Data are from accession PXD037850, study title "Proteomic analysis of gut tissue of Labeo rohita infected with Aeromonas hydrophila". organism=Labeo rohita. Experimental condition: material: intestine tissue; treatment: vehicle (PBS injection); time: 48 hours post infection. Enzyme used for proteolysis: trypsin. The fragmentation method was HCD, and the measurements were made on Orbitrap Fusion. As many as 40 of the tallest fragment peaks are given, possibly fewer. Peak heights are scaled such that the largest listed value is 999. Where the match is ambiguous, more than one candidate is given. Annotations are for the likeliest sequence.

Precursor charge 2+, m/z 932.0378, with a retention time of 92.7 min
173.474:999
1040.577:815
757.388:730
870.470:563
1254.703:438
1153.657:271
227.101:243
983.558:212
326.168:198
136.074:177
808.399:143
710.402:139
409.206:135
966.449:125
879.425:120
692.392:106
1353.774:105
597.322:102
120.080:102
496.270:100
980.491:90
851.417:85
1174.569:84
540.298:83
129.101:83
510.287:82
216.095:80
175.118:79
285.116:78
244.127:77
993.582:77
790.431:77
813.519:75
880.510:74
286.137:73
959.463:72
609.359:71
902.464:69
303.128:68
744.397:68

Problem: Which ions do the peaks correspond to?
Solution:
- y1+, 175.118
- int(GGT), 216.095
- int(PE), 227.101
- int(PEV), 326.168
- b5+, 510.287
- int(PEVTL), 540.298
- int(PEVTLG), 597.322
- b6+, 609.359
- b7-H2O+, 692.392
- b7+, 710.402
- y8+, 757.388
- y16++, 790.431
- y9+, 870.470
- b9+, 880.510
- y10+, 983.558
- b10+, 993.582
- y11+, 1040.577
- y12+, 1153.657
- y13+, 1254.703
- y14+, 1353.774

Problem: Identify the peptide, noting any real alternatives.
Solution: LGLPEVTLGILPAAGGTQR (99%)